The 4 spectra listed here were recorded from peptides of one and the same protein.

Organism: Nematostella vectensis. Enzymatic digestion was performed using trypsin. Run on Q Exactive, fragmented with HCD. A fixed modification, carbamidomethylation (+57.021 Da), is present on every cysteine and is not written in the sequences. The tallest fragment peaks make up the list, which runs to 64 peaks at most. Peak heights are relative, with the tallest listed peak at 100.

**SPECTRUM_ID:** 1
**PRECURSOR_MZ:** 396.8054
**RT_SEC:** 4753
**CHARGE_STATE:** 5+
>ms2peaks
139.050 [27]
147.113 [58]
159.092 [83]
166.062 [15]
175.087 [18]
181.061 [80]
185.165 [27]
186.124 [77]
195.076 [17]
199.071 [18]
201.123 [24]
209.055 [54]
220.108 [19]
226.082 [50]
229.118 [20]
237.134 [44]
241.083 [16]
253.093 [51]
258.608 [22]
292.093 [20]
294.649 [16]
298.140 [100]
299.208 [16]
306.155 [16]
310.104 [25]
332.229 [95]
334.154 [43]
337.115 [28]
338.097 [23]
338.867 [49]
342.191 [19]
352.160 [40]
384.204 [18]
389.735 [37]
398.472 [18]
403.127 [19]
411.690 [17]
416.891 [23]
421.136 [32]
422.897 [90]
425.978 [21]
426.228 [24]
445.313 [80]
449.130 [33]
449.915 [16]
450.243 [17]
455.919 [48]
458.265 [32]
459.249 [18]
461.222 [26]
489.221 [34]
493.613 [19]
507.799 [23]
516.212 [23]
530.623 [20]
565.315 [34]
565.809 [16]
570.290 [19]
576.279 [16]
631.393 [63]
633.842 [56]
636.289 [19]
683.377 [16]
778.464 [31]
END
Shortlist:
1) ENEELVHDVHFWIGKK (0.99)
Peak annotations: 147.113 y1 | 159.092 immonium W | 226.082 b2-H2O | 299.208 internal-IGK | 332.229 y3 | 338.867 y8(3+) | 352.160 internal-VHD | 384.204 internal-VHF | 389.735 y6(2+) | 422.897 y10(3+) | 445.313 y4 | 455.919 y11(3+) | 458.265 y7(2+) | 489.221 internal-HDVH | 493.613 y12(3+) | 507.799 y8(2+) | 565.315 y9(2+) | 631.393 y5 | 633.842 y10(2+) | 683.377 y11(2+) | 778.464 y6

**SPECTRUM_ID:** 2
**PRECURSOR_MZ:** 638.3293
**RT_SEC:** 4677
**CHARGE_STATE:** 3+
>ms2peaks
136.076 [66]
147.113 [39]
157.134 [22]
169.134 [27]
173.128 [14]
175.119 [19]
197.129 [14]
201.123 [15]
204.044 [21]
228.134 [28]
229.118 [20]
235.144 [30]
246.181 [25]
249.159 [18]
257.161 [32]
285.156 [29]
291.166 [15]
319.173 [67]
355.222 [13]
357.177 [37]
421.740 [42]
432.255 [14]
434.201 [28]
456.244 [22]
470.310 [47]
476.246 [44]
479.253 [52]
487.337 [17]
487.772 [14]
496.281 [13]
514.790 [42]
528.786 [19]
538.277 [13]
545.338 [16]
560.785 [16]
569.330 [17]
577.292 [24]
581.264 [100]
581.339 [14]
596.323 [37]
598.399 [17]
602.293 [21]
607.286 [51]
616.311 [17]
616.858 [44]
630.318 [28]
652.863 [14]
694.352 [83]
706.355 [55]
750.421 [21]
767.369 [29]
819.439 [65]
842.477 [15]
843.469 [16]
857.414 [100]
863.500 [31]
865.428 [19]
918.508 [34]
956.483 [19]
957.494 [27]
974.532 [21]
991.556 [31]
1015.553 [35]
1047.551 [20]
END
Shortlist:
1) RSLLKEDDVYIFDSGR (0.99)
Peak annotations: 136.076 immonium Y | 175.119 y1 | 319.173 y3 | 355.222 b6-H2O(2+) | 421.740 b7(2+) | 434.201 y4 | 470.310 b4 | 479.253 b8(2+) | 528.786 b9(2+) | 581.264 y5 | 598.399 b5 | 694.352 y6 | 842.477 b7 | 857.414 y7 | 956.483 y8 | 957.494 b8

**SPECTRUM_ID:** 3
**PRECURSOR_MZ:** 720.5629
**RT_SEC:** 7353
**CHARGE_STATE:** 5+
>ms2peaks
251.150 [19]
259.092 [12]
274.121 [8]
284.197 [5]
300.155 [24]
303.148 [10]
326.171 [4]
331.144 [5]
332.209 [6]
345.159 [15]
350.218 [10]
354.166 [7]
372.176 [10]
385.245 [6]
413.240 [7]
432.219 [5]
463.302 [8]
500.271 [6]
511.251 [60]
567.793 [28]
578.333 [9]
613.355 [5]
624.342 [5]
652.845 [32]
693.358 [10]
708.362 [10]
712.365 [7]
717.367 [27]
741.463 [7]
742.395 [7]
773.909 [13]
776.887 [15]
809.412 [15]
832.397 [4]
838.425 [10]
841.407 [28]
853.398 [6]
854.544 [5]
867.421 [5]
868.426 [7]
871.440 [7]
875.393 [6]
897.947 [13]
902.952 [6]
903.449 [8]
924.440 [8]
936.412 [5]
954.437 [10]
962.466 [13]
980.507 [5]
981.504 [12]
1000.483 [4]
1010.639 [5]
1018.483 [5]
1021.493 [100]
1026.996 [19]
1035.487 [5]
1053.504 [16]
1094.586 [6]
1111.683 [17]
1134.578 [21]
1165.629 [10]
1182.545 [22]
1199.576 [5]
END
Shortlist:
1) HIVLDDCTVEKIEELEELEGILPDGENSFKK (0.99)
Peak annotations: 251.150 b2 | 259.092 internal-EE | 284.197 internal-GIL | 300.155 internal-LEG | 326.171 internal-LPD | 332.209 b3-H2O | 350.218 b3 | 354.166 internal-IEE-H2O | 372.176 internal-IEE | 413.240 internal-LEGI | 463.302 b4 | 500.271 internal-EKIE | 511.251 y9(2+) | 567.793 y10(2+) | 578.333 b5 | 624.342 y11(2+) | 652.845 y12(2+) | 693.358 b6 | 708.362 y13-H2O(2+) | 712.365 b12(2+) | 717.367 y13(2+) | 773.909 y14(2+) | 776.887 b13(2+) | 809.412 y7 | 832.397 b14-H2O(2+) | 838.425 y15(2+) | 841.407 b14(2+) | 897.947 b15(2+) | 902.952 y16(2+) | 903.449 y16(2+) 13C | 924.440 y8 | 954.437 b8 | 962.466 b16(2+) | 1018.483 b17-NH3(2+) | 1021.493 y9 | 1026.996 b17(2+) | 1035.487 b9-H2O | 1053.504 b9 | 1134.578 y10 | 1182.545 b10

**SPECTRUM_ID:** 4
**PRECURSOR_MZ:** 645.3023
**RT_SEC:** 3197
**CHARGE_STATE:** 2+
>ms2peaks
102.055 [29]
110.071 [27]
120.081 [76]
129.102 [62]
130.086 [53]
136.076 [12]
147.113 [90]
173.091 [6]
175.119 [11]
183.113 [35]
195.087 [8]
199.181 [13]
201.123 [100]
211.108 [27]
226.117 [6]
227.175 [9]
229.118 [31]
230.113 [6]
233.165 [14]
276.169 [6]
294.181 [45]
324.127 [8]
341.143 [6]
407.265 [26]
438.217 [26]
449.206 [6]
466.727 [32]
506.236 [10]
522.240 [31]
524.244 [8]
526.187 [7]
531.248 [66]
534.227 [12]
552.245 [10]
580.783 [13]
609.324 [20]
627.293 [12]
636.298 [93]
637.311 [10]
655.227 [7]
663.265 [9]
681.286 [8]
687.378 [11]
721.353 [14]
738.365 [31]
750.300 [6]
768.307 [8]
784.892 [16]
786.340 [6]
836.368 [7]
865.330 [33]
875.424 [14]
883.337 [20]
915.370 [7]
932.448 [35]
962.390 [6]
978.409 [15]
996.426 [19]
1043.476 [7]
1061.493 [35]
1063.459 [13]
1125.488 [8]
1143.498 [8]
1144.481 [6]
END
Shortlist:
1) EVEGHESDLFK (0.99)
Peak annotations: 102.055 a1 | 110.071 immonium H | 120.081 immonium F | 129.102 y1-H2O | 130.086 y1-NH3 | 147.113 y1 | 195.087 internal-GH | 201.123 a2 | 211.108 b2-H2O | 229.118 b2 | 276.169 y2-H2O | 294.181 y2 | 324.127 internal-EGH | 341.143 b6(2+) | 407.265 y3 | 438.217 y7(2+) | 466.727 y8(2+) | 522.240 y9-H2O(2+) | 524.244 a5 | 531.248 y9(2+) | 534.227 b5-H2O | 552.245 b5 | 580.783 y10(2+) | 609.324 y5 | 636.298 prec-H2O(2+) | 681.286 b6 | 738.365 y6 | 750.300 b7-H2O | 865.330 b8-H2O | 875.424 y7 | 883.337 b8 | 932.448 y8 | 978.409 b9-H2O | 996.426 b9 | 1043.476 y9-H2O | 1061.493 y9 | 1125.488 b10-H2O | 1143.498 b10

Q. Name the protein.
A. Gelsolin-like domain-containing protein (NEMVEDRAFT_v1g243391, A7S7K4).

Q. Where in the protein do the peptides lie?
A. ENEELVHDVHFWIGKK (83-98), EVEGHESDLFK (127-137), HIVLDDCTVEKIEELEELEGILPDGENSFKK (235-265), RSLLKEDDVYIFDSGR (299-314).

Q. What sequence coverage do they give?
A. Coverage: 74 of 366 residues, 20%.